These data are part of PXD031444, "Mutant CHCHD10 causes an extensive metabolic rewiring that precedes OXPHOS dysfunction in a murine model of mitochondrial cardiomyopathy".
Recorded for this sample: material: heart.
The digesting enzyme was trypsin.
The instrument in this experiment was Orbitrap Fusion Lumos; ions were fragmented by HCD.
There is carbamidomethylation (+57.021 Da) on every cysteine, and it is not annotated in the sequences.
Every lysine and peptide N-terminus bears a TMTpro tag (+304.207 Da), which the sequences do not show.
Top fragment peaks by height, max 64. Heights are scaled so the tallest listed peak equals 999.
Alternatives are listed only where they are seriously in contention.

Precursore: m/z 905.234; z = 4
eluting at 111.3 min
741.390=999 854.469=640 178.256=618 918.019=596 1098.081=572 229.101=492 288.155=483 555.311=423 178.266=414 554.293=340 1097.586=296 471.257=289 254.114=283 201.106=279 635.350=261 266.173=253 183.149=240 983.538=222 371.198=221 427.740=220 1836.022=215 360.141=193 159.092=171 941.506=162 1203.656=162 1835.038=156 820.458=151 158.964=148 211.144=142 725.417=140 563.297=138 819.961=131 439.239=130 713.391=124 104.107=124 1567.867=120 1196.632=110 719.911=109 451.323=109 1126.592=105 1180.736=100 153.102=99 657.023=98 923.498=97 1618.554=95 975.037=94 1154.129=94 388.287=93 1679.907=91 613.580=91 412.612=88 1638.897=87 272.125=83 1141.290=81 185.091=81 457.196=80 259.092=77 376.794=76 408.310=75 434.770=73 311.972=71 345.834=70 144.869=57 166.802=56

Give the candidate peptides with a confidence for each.
#1 SYWLSTTAPLPMMPVAEEEIKPYISR, 0.90

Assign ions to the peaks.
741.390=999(b3+) 854.469=640(b4+) 178.256=618(n/a) 918.019=596(y13++) 1098.081=572(y16++ isotope) 229.101=492(n/a) 288.155=483(n/a) 555.311=423(b2+) 178.266=414(n/a) 554.293=340(n/a) 1097.586=296(y16++) 471.257=289(n/a) 254.114=283(n/a) 201.106=279(n/a) 635.350=261(y5+) 266.173=253(n/a) 183.149=240(n/a) 983.538=222(y14++) 371.198=221(n/a) 427.740=220(n/a) 1836.022=215(n/a) 360.141=193(int(PMM)) 159.092=171(immonium W) 941.506=162(b5+) 1203.656=162(n/a) 1835.038=156(y13+) 820.458=151(y11++ isotope) 158.964=148(n/a) 211.144=142(n/a) 725.417=140(n/a) 563.297=138(n/a) 819.961=131(y11++) 439.239=130(int(PLPM)) 713.391=124(a3+) 104.107=124(n/a) 1567.867=120(y10+) 1196.632=110(b8-H2O+) 719.911=109(y9++) 451.323=109(n/a) 1126.592=105(n/a) 1180.736=100(y7+) 153.102=99(n/a) 657.023=98(n/a) 923.498=97(b5-H2O+) 1618.554=95(n/a) 975.037=94(y14-NH3++) 1154.129=94(y17++) 388.287=93(n/a) 1679.907=91(n/a) 613.580=91(n/a) 412.612=88(n/a) 1638.897=87(y11+) 272.125=83(n/a) 1141.290=81(n/a) 185.091=81(n/a) 457.196=80(int(PMMP)) 259.092=77(n/a) 376.794=76(n/a) 408.310=75(n/a) 434.770=73(n/a) 311.972=71(n/a) 345.834=70(n/a) 144.869=57(n/a) 166.802=56(n/a)